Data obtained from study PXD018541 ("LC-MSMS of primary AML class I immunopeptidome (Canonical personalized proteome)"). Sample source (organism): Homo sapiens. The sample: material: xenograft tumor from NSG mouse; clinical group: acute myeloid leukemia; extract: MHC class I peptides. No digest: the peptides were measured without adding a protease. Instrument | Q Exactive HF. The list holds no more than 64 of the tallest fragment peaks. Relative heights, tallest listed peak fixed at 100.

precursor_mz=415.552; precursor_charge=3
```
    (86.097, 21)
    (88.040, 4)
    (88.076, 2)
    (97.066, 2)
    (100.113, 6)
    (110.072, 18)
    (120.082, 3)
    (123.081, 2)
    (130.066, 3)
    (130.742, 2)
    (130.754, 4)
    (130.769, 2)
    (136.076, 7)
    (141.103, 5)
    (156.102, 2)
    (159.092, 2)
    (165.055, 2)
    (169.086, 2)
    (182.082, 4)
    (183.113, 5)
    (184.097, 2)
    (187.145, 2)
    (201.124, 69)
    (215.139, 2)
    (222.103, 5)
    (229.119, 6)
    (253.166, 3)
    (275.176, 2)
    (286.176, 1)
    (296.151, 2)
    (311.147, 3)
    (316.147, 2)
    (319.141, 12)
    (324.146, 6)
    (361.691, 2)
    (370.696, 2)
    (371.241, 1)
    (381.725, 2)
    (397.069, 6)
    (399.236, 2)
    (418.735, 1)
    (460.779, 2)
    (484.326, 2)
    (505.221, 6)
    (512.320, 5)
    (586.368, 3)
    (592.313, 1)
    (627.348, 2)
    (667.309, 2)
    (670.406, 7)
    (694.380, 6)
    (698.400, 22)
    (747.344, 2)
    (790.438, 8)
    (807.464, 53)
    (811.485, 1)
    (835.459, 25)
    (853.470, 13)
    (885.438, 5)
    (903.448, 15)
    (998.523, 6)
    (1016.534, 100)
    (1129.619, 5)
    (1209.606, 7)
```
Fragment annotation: 182.082: y1 +Y, 319.141: y2 +H, 505.221: y3 +W, 747.344: y5 +EI, 903.448: y6 +R, 1016.534: y7 +I, 1129.619: y8 +L, 229.119: b2 +DL, 627.348: b5 +IRE, 885.438: y6-H2O, 998.523: y7-H2O, 88.040: a1, 201.124: a2, 296.151: internal WH-CO, 324.146: internal WH, 399.236: internal IRE, 512.320: internal LIRE, 86.097: L/I immonium, 110.072: H immonium, 136.076: Y immonium, 159.092: W immonium
Putative peptide: DLIREIWHY, near certain, 99%
Chemical formula: C59H85N15O15; Explained intensity: 56%; Cleavages seen: 8 of 8; Protein: Tyrosine-protein phosphatase non-receptor type 6 (PTPN6, P29350); Location: 404-412; Taxon: Homo sapiens; Precursor neutral mass: 1243.634 Da; Residues whose order the peaks leave open: none